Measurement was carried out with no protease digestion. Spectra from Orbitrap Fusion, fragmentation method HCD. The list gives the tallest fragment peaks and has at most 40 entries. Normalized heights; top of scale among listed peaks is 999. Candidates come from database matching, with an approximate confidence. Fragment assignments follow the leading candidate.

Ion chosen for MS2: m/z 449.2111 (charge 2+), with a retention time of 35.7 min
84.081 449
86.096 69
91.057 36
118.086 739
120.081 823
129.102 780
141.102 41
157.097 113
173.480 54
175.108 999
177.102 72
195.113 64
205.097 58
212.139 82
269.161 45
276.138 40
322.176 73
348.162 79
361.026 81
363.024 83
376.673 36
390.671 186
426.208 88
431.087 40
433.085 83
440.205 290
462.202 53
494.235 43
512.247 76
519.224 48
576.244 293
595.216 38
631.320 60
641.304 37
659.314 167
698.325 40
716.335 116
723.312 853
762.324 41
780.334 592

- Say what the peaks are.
  118.086 [y1 +V], 175.108 [y2 +G], 322.176 [y3 +F], 276.138 [b2 +KM(ox)], 462.202 [b4 +GE], 519.224 [b5 +G], 576.244 [b6 +G], 723.312 [b7 +F], 780.334 [b8 +G], 390.671 [b8++], 157.097 [y2-H2O], 212.139 [b2-CH4SO], 269.161 [b3-CH4SO], 512.247 [b6-CH4SO], 659.314 [b7-CH4SO], 716.335 [b8-CH4SO], 762.324 [b8-H2O], 440.205 [precursor-H2O++], 177.102 [internal GF-CO], 205.097 [internal GF], 84.081 [Imm-K-NH3], 120.081 [Imm-F]

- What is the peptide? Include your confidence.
  KM(ox)GEGGFGV
Reliability: confident, 99%

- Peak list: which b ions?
  b2, b4, b5, b6, b7 and b8.

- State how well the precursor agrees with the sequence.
  The calculated m/z is 449.2104, so the error is +1.6 ppm.

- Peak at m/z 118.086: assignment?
  Ion y1 is the peak at m/z 118.086: the last residue (V), charge 1+.

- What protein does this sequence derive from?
  Interleukin-1 receptor-associated kinase 4 (IRAK4, Q9NWZ3), residues 191 to 199.